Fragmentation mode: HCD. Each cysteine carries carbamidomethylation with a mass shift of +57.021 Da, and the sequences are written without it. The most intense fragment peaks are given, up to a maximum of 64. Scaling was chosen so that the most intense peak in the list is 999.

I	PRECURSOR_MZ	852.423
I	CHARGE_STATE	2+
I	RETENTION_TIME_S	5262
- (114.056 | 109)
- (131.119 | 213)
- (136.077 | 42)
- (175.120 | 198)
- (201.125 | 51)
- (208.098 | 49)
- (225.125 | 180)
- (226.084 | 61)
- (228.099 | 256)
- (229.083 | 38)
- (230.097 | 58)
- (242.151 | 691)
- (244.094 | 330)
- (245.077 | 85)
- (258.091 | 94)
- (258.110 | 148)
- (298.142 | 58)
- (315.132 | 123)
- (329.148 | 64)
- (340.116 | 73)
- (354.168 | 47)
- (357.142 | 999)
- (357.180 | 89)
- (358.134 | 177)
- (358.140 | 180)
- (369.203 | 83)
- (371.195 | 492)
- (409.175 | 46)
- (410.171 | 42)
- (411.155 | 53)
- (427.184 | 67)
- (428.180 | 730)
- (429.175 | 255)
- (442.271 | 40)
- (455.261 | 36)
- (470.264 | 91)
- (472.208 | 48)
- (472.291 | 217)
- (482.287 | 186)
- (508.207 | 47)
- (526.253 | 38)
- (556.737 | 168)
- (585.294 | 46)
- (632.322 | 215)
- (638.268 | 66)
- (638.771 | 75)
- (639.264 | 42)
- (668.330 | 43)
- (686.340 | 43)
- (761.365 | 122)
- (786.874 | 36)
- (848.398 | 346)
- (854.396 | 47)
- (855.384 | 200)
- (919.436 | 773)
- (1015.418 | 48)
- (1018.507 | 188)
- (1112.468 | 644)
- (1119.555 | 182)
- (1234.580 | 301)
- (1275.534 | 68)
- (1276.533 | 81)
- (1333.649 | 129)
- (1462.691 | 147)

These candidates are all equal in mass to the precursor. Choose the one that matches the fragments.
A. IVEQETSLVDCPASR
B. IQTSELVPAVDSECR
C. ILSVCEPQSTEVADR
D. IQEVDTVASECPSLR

Option: D; peptide: IQEVDTVASECPSLR. Matched b and y ion counts: 3 for A, 3 for B, 1 for C and 16 for D.

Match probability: 0.99
Matched peaks: [(175.120, "y1"), (201.125, "internal TV"), (225.125, "b2-NH3"), (230.097, "internal CP-CO"), (242.151, "b2"), (258.091, "internal CP"), (258.110, "internal QE"), (354.168, "b3-NH3"), (357.180, "internal QEV"), (371.195, "b3"), (442.271, "a4"), (455.261, "y4-NH3"), (470.264, "b4"), (472.208, "internal QEVD"), (472.291, "y4"), (585.294, "b5"), (632.322, "y5"), (668.330, "b6-H2O"), (686.340, "b6"), (761.365, "y6"), (786.874, "y14-H2O 2+"), (848.398, "y7"), (919.436, "y8"), (1018.507, "y9"), (1119.555, "y10"), (1234.580, "y11"), (1333.649, "y12"), (1462.691, "y13")]